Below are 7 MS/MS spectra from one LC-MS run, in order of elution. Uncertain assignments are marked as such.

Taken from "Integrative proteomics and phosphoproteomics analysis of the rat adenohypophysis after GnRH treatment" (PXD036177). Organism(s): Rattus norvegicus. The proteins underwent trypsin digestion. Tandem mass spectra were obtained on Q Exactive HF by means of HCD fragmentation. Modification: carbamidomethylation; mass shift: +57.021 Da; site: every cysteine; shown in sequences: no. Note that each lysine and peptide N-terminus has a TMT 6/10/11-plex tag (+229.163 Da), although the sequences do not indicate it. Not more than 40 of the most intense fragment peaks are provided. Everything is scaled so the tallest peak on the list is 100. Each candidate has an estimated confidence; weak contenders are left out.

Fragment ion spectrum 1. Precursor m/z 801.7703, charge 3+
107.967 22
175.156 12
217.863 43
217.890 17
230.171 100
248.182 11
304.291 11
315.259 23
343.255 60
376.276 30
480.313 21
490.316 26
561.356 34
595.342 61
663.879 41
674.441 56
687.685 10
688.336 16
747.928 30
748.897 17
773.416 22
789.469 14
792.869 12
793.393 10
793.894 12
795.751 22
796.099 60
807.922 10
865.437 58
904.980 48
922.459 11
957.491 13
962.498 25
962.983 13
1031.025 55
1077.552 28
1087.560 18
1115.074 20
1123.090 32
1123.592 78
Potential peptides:
  IHDTTGKDCQDIANK	0.99
Theoretical neutral mass: 2402.2832 Da
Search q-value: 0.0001
Ion assignments: 230.171: cleaved tag | 315.259: a1 | 343.255: b1 | 376.276: y1 | 480.313: b2 | 490.316: y2 | 561.356: y3 | 595.342: b3 | 663.879: b8^2 | 674.441: y4 | 687.685: y14^3 | 789.469: y5 | 796.099: precursor-NH3^3 | 807.922: b10^2 | 865.437: b11^2 | 904.980: y12^2 | 957.491: b13^2 | 962.498: y13^2 | 1031.025: y14^2 | 1077.552: y7

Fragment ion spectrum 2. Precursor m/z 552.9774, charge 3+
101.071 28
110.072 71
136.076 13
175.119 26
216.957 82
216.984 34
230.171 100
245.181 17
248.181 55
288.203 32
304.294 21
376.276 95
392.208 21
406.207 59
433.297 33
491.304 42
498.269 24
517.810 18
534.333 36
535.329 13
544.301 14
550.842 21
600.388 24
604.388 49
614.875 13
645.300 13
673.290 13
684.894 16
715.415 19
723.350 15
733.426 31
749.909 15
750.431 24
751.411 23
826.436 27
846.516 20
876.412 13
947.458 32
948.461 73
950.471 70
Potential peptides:
  MHQGQLEIDK	0.99
Theoretical neutral mass: 1655.9071 Da
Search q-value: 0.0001
Ion assignments: 101.071: Imm-Q | 110.072: Imm-H | 230.171: cleaved tag | 376.276: y1 | 406.207: b5^2 | 491.304: y2 | 498.269: b2 | 604.388: y3 | 715.415: y4-H2O | 733.426: y4 | 846.516: y5

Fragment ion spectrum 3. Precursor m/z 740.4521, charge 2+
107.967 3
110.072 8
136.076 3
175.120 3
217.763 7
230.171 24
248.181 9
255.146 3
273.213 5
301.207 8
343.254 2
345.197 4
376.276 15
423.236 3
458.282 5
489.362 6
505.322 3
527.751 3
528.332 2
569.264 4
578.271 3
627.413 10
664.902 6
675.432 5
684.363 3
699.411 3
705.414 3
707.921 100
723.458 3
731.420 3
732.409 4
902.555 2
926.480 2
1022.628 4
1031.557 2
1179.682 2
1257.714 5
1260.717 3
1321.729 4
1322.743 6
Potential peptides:
  APIVHIDEK	0.60
  DLPEHAVLK	0.10
  something else	0.30
Ion assignments (top candidate): 110.072: Imm-H | 230.171: cleaved tag | 273.213: a1 | 301.207: b1 | 376.276: y1 | 505.322: y2 | 1179.682: y8

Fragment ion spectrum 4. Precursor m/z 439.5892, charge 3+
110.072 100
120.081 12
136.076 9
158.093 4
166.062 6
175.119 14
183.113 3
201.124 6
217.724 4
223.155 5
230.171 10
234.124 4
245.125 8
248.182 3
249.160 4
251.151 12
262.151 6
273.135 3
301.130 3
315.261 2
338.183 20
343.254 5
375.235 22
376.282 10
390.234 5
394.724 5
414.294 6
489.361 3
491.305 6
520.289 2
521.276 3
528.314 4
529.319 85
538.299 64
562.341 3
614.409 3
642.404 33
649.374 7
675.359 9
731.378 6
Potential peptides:
  LADLHYLSR	0.99
Theoretical neutral mass: 1315.7451 Da
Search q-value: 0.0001
Ion assignments: 110.072: Imm-H | 136.076: Imm-Y | 158.093: y1-NH3 | 175.119: y1 | 183.113: internal LS-H2O | 201.124: internal LS | 223.155: internal LH-CO | 230.171: cleaved tag | 245.125: y2-NH3 | 251.151: internal LH | 262.151: y2 | 273.135: internal HY-CO | 301.130: internal HY | 315.261: a1 | 338.183: y5^2 | 343.254: b1 | 375.235: y3 | 390.234: b5^2 | 394.724: y6^2 | 414.294: b2 | 520.289: y4-H2O | 521.276: y4-NH3 | 528.314: b7^2 | 529.319: b3 | 538.299: y4 | 614.409: a4 | 642.404: b4 | 675.359: y5

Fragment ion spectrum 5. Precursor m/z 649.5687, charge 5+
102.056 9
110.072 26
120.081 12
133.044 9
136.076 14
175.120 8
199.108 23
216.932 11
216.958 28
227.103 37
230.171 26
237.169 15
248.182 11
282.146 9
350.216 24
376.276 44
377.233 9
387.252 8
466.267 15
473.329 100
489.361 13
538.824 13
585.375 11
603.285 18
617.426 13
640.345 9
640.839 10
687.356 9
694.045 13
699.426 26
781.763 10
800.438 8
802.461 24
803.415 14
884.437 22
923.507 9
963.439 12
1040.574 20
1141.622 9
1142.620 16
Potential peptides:
  KADTTTPTTIDPIHEPPSLAPEPK	0.90
Theoretical neutral mass: 3242.8007 Da
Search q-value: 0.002
Ion assignments: 102.056: Imm-E | 110.072: Imm-H | 199.108: internal TP | 227.103: internal EP | 230.171: cleaved tag | 237.169: y2^2 | 282.146: internal PPS | 350.216: y4^2 | 376.276: y1 | 387.252: b3^2 | 466.267: internal PPSLA | 473.329: y2 | 538.824: b6^2 | 694.045: b15^3 | 699.426: y4 | 802.461: b11^2 | 1040.574: b15^2

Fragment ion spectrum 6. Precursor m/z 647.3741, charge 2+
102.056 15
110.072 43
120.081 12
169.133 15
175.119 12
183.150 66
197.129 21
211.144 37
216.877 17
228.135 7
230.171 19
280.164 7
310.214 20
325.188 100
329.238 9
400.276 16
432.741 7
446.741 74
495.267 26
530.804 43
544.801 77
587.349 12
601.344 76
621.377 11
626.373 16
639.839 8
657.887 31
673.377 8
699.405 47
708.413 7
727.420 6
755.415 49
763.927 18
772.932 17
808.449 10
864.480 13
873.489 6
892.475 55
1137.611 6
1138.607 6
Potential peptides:
  NITDSLFVR	0.90
Theoretical neutral mass: 1292.7291 Da
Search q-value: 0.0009
Ion assignments: 120.081: Imm-F | 175.119: y1 | 230.171: cleaved tag | 621.377: y5 | 673.377: b4 | 873.489: b6

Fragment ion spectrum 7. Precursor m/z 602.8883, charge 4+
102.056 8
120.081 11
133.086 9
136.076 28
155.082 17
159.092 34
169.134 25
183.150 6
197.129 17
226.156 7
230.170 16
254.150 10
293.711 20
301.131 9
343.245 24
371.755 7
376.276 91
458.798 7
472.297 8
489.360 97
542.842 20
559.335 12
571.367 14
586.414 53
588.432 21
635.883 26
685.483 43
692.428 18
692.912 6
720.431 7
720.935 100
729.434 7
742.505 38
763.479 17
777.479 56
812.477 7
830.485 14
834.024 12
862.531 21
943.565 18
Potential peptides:
  TIDKPAWLGLLGPVIK	0.99
Theoretical neutral mass: 2407.5175 Da
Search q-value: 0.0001
Ion assignments: 155.082: internal GP | 159.092: Imm-W | 169.134: internal PV-CO | 197.129: internal PV | 230.170: cleaved tag | 254.150: internal GPV | 343.245: y4^2 | 371.755: y5^2 | 376.276: y1 | 458.798: b4^2 | 489.360: y2 | 542.842: b6^2 | 559.335: b3 | 588.432: y3 | 635.883: b7^2 | 685.483: y4 | 692.428: b8^2 | 720.935: b9^2 | 742.505: y5 | 777.479: b10^2 | 834.024: b11^2 | 862.531: b12^2
Apparently also in the isolation window: ELVTGTLWNLSSYEPLK (4+, m/z 602.84): 472.297: b2 | 571.367: b3 | 586.414: y3 | 729.434: b5 | 830.485: b6 | 943.565: b7